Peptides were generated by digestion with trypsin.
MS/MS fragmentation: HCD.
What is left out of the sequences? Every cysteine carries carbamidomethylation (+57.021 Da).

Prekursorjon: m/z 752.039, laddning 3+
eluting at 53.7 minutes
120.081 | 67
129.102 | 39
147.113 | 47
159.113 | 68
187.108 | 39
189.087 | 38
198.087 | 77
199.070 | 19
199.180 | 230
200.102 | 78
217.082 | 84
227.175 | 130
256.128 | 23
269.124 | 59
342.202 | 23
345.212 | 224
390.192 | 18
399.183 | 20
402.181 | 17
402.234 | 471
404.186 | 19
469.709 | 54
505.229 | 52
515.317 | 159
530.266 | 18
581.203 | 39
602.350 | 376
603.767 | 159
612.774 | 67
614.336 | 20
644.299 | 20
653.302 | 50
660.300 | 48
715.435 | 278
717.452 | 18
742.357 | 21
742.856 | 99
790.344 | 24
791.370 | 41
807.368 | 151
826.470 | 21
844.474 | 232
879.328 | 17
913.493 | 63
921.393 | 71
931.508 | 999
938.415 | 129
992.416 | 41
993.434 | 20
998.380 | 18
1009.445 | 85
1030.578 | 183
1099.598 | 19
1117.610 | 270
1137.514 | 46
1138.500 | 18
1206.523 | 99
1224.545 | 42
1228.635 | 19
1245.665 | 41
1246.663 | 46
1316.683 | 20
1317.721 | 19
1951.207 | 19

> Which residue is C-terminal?
K = lysine.

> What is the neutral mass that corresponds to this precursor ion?
The value is 2253.095 Da, the product of (m/z − 1.00728) and 3.

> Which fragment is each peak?
147.113 y1
345.212 y3
402.234 y4
515.317 y5
602.350 y6
715.435 y7
844.474 y8
931.508 y9
1030.578 y10
1117.610 y11
1245.665 y12
227.175 b2
342.202 b3
660.300 b6
807.368 b7
938.415 b8
1009.445 b9
1137.514 b10
1224.545 b11
129.102 y1-H2O
826.470 y8-H2O
913.493 y9-H2O
1099.598 y11-H2O
1228.635 y12-NH3
614.336 y12-H2O²⁺
790.344 b7-NH3
992.416 b9-NH3
1206.523 b11-H2O
199.180 a2
159.113 int SV-CO
187.108 int SV
189.087 int SE-CO
199.070 int SE-H2O
200.102 int AQ
217.082 int SE
256.128 int GPT
120.081 immonium F
1246.663 y12 13C

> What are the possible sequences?
LLDGM[+15.9949]NFMAQSVSELSLGPTK
Probability correct: 98%
Other contenders: none

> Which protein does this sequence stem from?
Zinc finger FYVE domain-containing protein 1 (ZFYVE1, Q9HBF4), residues 560 to 580.